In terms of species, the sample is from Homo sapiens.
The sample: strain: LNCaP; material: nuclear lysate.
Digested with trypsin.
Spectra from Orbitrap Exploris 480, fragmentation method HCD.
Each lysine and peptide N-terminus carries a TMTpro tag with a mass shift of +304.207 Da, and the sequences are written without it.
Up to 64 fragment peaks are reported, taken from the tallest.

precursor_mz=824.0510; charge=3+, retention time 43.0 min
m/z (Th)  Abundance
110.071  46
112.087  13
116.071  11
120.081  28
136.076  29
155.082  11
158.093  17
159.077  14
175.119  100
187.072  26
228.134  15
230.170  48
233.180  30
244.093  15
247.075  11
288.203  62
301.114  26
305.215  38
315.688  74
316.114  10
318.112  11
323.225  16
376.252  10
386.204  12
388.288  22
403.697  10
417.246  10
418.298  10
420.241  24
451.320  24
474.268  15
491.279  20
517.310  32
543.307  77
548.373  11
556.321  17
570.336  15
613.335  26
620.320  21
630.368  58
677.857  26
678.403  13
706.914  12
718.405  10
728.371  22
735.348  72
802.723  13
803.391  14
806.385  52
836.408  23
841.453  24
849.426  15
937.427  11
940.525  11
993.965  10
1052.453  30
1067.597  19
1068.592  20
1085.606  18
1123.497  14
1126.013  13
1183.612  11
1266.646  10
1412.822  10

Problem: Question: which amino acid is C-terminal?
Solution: Arginine (R)

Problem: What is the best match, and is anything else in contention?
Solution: DAEDAMDAM(+15.99)DGAVLDGRELR
Posterior probability: 99%

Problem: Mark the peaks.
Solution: 112.087 imm(R-NH3); 158.093 y1-NH3; 159.077 DA-CO internal; 175.119 y1; 187.072 DA internal; 228.134 GAV internal; 244.093 DGA internal; 247.075 MD internal; 288.203 y2; 305.215 intact tag; 315.688 y5^2; 316.114 AED internal; 318.112 DAM internal; 417.246 y3; 420.241 b1; 491.279 b2; 543.307 y10^2; 556.321 y4-NH3; 613.335 y5-NH3; 620.320 b3; 630.368 y5; 728.371 y6-NH3; 735.348 b4; 802.723 precursor-CH4SO^3; 806.385 b5; 841.453 y7-NH3; 937.427 b6; 940.525 y8-NH3; 1052.453 b7; 1067.597 y10-H2O; 1068.592 y10-H2O+i; 1085.606 y10; 1123.497 b8; 1183.612 y11-NH3